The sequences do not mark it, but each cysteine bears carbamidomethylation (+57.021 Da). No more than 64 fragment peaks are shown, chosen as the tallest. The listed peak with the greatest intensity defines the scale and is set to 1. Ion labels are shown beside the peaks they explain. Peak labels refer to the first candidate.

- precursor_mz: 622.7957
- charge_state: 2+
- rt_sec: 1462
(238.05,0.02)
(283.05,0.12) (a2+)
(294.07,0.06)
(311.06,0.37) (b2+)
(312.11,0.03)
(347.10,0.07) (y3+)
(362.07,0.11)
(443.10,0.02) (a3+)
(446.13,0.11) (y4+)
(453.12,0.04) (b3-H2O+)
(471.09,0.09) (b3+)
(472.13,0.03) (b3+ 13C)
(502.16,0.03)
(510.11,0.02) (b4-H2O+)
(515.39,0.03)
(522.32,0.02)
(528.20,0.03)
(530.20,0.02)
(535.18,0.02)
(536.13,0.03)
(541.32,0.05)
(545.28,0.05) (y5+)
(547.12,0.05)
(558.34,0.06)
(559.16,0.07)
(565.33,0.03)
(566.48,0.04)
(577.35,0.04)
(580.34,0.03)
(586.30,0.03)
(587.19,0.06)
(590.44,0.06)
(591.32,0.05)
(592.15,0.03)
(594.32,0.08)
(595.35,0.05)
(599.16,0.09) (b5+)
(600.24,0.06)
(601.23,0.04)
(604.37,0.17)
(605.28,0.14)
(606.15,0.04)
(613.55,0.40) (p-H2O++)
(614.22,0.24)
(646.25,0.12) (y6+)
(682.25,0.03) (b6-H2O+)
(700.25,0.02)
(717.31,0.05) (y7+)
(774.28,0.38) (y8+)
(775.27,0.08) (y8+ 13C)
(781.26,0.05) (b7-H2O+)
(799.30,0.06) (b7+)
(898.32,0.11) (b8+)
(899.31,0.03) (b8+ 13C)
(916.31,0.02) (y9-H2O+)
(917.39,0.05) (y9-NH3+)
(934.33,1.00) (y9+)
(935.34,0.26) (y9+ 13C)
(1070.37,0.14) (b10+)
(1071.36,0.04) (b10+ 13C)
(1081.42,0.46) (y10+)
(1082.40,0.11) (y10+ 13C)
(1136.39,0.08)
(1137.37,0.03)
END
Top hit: [Delta:H(2)C(2)]-HFCGATVVGDR
Match probability: 70%
Neutral mass: 1243.577 Da

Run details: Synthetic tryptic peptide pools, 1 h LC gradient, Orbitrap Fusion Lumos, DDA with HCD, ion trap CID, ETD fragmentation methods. Tandem mass spectra were obtained by CID. Fragment tolerance: 0.5 m/z. The sample consists of synthetic peptides.